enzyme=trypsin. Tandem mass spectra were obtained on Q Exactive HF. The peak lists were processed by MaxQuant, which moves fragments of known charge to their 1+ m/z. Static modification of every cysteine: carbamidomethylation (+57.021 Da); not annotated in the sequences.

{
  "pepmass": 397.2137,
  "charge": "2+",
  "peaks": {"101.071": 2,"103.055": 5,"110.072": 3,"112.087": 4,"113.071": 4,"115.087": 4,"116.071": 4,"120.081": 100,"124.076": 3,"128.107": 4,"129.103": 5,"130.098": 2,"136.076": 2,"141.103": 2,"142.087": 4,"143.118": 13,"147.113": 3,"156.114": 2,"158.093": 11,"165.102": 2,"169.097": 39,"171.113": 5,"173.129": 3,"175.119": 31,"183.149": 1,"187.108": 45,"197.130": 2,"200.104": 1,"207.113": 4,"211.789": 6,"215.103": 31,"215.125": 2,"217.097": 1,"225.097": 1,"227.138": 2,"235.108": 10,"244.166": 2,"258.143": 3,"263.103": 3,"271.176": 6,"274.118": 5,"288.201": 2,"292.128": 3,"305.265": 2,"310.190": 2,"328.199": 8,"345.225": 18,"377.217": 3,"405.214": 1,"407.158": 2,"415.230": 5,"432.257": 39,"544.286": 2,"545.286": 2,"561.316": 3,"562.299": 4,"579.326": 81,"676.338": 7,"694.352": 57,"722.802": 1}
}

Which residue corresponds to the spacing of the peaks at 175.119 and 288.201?
It works out to 113.082, which fits leucine or isoleucine (L/I) (residue mass 113.084).

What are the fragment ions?
175.12,y1 +R
288.20,y2 +L
345.23,y3 +G
432.26,y4 +S
579.33,y5 +F
694.35,y6 +D
215.10,b2 +VD
158.09,y1-NH3
271.18,y2-NH3
328.20,y3-NH3
415.23,y4-NH3
561.32,y5-H2O
562.30,y5-NH3
676.34,y6-H2O
187.11,a2
143.12,int GL-CO
171.11,int GL
207.11,int FS-CO
217.10,int FS-H2O
235.11,int FS
258.14,int SGL
263.10,int DF
274.12,int FSG-H2O
292.13,int FSG
405.21,int FSGL
407.16,int DFSG
112.09,imm R-NH3
120.08,imm F

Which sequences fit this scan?
VDFSGLR [99%]

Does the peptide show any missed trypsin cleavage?
No, none.

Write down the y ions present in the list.
y1, y2, y3, y4, y5 and y6.

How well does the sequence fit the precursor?
The mass error is -0.2 ppm, as the calculated m/z is 397.2138.

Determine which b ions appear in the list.
b2.